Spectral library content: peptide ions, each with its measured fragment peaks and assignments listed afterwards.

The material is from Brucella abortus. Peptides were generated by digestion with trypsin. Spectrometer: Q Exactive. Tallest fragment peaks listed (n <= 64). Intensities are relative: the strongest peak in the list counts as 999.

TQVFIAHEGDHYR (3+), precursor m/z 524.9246
Peak: 120.08 / 447 = Imm-F
Peak: 130.09 / 138
Peak: 147.11 / 191
Peak: 166.09 / 999
Peak: 175.12 / 408 = y1
Peak: 180.10 / 680
Peak: 183.11 / 167
Peak: 195.08 / 469
Peak: 209.10 / 216 = internal AH
Peak: 219.15 / 178
Peak: 230.11 / 954 = b2
Peak: 233.17 / 470
Peak: 247.13 / 715
Peak: 261.13 / 216
Peak: 302.06 / 186
Peak: 306.05 / 135
Peak: 329.18 / 146 = b3
Peak: 445.28 / 436
Peak: 457.20 / 219 = y7++
Peak: 475.24 / 544 = y3
Peak: 492.72 / 242 = y8++
Peak: 510.26 / 200
Peak: 544.34 / 136
Peak: 549.26 / 152 = y9++
Peak: 573.31 / 218
Peak: 622.79 / 240 = y10++
Peak: 623.30 / 144
Peak: 647.29 / 537 = y5
Peak: 674.35 / 225
Peak: 776.33 / 561 = y6
Peak: 787.43 / 203
Peak: 801.45 / 810
Peak: 913.39 / 481 = y7
Peak: 984.43 / 573 = y8
Match confidence: firm, 99%

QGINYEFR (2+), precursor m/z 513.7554
Peak: 120.08 / 129 = Imm-F
Peak: 129.10 / 46
Peak: 136.08 / 294 = Imm-Y
Peak: 140.08 / 125
Peak: 141.07 / 60
Peak: 143.12 / 77 = internal GI-CO
Peak: 158.09 / 213 = a2
Peak: 166.06 / 47
Peak: 167.09 / 133
Peak: 168.08 / 471 = b2-H2O
Peak: 169.08 / 212
Peak: 171.11 / 60 = internal GI
Peak: 175.12 / 654 = y1
Peak: 183.15 / 60
Peak: 186.09 / 248 = b2
Peak: 195.09 / 240
Peak: 197.13 / 54
Peak: 211.12 / 51
Peak: 222.09 / 76
Peak: 223.16 / 68
Peak: 228.13 / 57 = internal IN
Peak: 239.11 / 534
Peak: 251.15 / 136
Peak: 254.15 / 306
Peak: 281.16 / 73 = b3-H2O
Peak: 282.14 / 186
Peak: 299.17 / 58 = b3
Peak: 305.16 / 136 = y2-NH3
Peak: 321.15 / 53
Peak: 322.19 / 830 = y2
Peak: 344.17 / 67
Peak: 351.17 / 137
Peak: 352.20 / 62
Peak: 375.20 / 218
Peak: 395.20 / 59 = b4-H2O
Peak: 396.19 / 72 = b4-NH3
Peak: 401.21 / 60
Peak: 433.22 / 66 = y3-H2O
Peak: 434.21 / 48 = y3-NH3
Peak: 449.19 / 172
Peak: 451.23 / 314 = y3
Peak: 462.75 / 59
Peak: 474.29 / 64
Peak: 488.28 / 457
Peak: 504.75 / 762 = precursor-H2O++
Peak: 558.27 / 53 = b5-H2O
Peak: 559.25 / 53 = b5-NH3
Peak: 567.32 / 49
Peak: 584.34 / 240
Peak: 587.35 / 134
Peak: 603.33 / 127
Peak: 614.30 / 608 = y4
Peak: 624.27 / 59
Peak: 658.39 / 53
Peak: 659.33 / 138
Peak: 674.36 / 430
Peak: 687.31 / 176 = b6-H2O
Peak: 711.31 / 332 = y5-NH3
Peak: 728.34 / 999 = y5
Peak: 739.31 / 395
Peak: 787.45 / 783
Peak: 841.42 / 398 = y6
Peak: 860.44 / 60
Peak: 898.44 / 307 = y7
Match confidence: firm, 99%

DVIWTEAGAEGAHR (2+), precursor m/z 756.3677
Peak: 132.08 / 34
Peak: 136.06 / 53
Peak: 159.09 / 387 = Imm-W
Peak: 166.06 / 33
Peak: 175.12 / 156 = y1
Peak: 187.11 / 399 = a2
Peak: 211.01 / 159
Peak: 215.10 / 588 = b2
Peak: 272.18 / 56 = internal IW-CO
Peak: 300.17 / 123 = internal IW
Peak: 312.18 / 40 = y2
Peak: 328.19 / 395 = b3
Peak: 440.24 / 191 = y4
Peak: 514.26 / 60 = b4
Peak: 569.28 / 70 = y5
Peak: 584.27 / 155 = y11-NH3++
Peak: 592.78 / 55 = y11++
Peak: 640.31 / 50 = y6
Peak: 650.42 / 47
Peak: 672.40 / 180
Peak: 697.34 / 541 = y7
Peak: 726.36 / 53
Peak: 768.38 / 541 = y8
Peak: 840.48 / 51
Peak: 862.45 / 110
Peak: 897.42 / 548 = y9
Peak: 998.47 / 999 = y10
Peak: 1067.55 / 40
Peak: 1184.55 / 693 = y11
Peak: 1297.63 / 50 = y12
Peak: 1298.63 / 51 = y12 M+1
Match confidence: firm, 99%

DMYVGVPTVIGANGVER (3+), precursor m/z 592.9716
Peak: 120.08 / 20
Peak: 136.08 / 344 = Imm-Y
Peak: 171.09 / 350
Peak: 175.12 / 68 = y1
Peak: 181.10 / 131 = internal PT-H2O
Peak: 185.17 / 23
Peak: 199.11 / 72 = internal PT
Peak: 219.08 / 377 = a2
Peak: 235.14 / 70 = internal YV-CO
Peak: 239.10 / 75
Peak: 247.08 / 304 = b2
Peak: 263.14 / 71 = internal YV
Peak: 264.17 / 39
Peak: 270.18 / 25 = internal VIG
Peak: 280.17 / 122 = internal VPT-H2O
Peak: 285.01 / 210
Peak: 298.18 / 100 = internal VPT
Peak: 299.09 / 88
Peak: 304.16 / 28 = y2
Peak: 320.16 / 67 = internal YVG
Peak: 355.07 / 501
Peak: 383.27 / 22
Peak: 391.23 / 32
Peak: 410.14 / 172 = b3
Peak: 419.00 / 24
Peak: 460.25 / 108 = y4
Peak: 509.21 / 38 = b4
Peak: 556.80 / 37 = y11++
Peak: 562.32 / 156
Peak: 566.23 / 114 = b5
Peak: 570.78 / 89
Peak: 574.29 / 164 = y5
Peak: 599.32 / 21
Peak: 618.86 / 139
Peak: 645.33 / 166 = y6
Peak: 665.29 / 118 = b6
Peak: 675.41 / 113
Peak: 685.32 / 42 = y7-NH3
Peak: 702.35 / 999 = y7
Peak: 710.93 / 31
Peak: 739.44 / 150
Peak: 804.96 / 37
Peak: 815.44 / 483 = y8
Peak: 833.46 / 91
Peak: 914.51 / 136 = y9
Peak: 915.50 / 27
Peak: 1015.55 / 98 = y10
Peak: 1025.54 / 40
Peak: 1112.62 / 187 = y11
Peak: 1113.60 / 111
Match confidence: firm, 99%